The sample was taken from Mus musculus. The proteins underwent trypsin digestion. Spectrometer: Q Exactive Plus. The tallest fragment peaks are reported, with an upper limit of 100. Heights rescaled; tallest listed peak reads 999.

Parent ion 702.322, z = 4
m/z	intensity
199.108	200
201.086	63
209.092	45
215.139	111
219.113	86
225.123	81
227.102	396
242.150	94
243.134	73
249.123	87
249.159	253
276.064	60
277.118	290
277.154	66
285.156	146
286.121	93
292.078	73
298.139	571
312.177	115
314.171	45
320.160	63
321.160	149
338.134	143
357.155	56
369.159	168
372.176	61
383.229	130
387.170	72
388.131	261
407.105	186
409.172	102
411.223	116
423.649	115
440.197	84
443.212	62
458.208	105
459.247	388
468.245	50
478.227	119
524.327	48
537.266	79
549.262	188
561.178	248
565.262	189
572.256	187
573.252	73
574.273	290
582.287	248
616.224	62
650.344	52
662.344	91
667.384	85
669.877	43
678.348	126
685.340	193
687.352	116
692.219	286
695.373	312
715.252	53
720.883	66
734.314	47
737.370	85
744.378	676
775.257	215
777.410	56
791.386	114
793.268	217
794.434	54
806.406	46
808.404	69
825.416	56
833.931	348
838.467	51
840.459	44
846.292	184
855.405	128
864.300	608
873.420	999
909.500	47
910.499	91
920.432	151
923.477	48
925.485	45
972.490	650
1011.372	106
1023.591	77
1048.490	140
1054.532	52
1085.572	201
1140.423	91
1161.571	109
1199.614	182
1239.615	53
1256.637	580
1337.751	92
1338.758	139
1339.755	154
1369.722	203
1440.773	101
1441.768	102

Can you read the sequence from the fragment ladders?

For precursor m/z 702.322 and charge 4+: neutral mass 2805.259 Da.

Reading the y ions from the C-terminus, with water plus a proton (19.018) as the start:
y2 312.177: +293.159 = possibly H + R (order not shown)
y3 459.247: +147.070 = F
y4 574.273: +115.026 = D
y5 687.352: +113.079 = L/I
y6 744.378: +57.026 = G
y7 873.420: +129.042 = E
y8 972.490: +99.070 = V
y9 1085.572: +113.082 = L/I
y10 1199.614: +114.042 = N
y11 1256.637: +57.023 = G
y12 1369.722: +113.085 = L/I
How far from the last y ion to MH+? 1436.54 = a gap that this step does not resolve

Series: b; read from: N-terminus; start: a proton (1.007):
b2 292.078: +291.071 = possibly C(+57.02) + M (order not shown)
b3 407.105: +115.027 = D
b5 561.178: +154.073 = possibly G + P (order not shown)
b6 692.219: +131.041 = M
b7 793.268: +101.049 = T
b8 864.300: +71.032 = A
b9 1011.372: +147.072 = F
b10 1140.423: +129.051 = E

Across the two ladders, b 1140.423 to the complement of y 1369.722: 297.13 = a gap that this step does not resolve

These steps get as far as (291.071 Da)D(154.073 Da)MTAFE(297.13 Da)LGNLVEGLDF(293.159 Da), leaving the gaps open. Mass does not tell L from I, so L stands for either.

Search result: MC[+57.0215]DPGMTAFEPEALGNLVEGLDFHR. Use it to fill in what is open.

The gap of 291.071 is MC[+57.0215], calculated 291.071.
The gap of 154.073 is PG, calculated 154.074.
The gap of 297.13 is PEA, calculated 297.132.
The gap of 293.159 is HR, calculated 293.160.
Total: 2805.256 Da calculated, 2805.259 Da from the precursor.

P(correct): 99%
Ions assigned:
312.177 → y2 +HR
459.247 → y3 +F
574.273 → y4 +D
687.352 → y5 +L
744.378 → y6 +G
873.420 → y7 +E
972.490 → y8 +V
1085.572 → y9 +L
1199.614 → y10 +N
1256.637 → y11 +G
1369.722 → y12 +L
720.883 → y13 2+ +A
833.931 → y15 2+ +PE
292.078 → b2 +MC[+57.0215]
407.105 → b3 +D
561.178 → b5 +PG
692.219 → b6 +M
793.268 → b7 +T
864.300 → b8 +A
1011.372 → b9 +F
1140.423 → b10 +E
855.405 → y7-H2O
1239.615 → y11-NH3
825.416 → y15-NH3 2+
775.257 → b7-H2O
846.292 → b8-H2O
199.108 → internal-EP-CO
201.086 → internal-EA
209.092 → internal-EP-H2O
219.113 → internal-AF
227.102 → internal-EP
242.150 → internal-ALG
249.123 → internal-FE-CO
276.064 → internal-C[+57.0215]D
277.118 → internal-FE
285.156 → internal-LGN
286.121 → internal-PGM
298.139 → internal-PEA
314.171 → internal-EAL
320.160 → internal-TAF
387.170 → internal-PGMT
411.223 → internal-PEAL
458.208 → internal-PGMTA
468.245 → internal-PEALG
582.287 → internal-PEALGN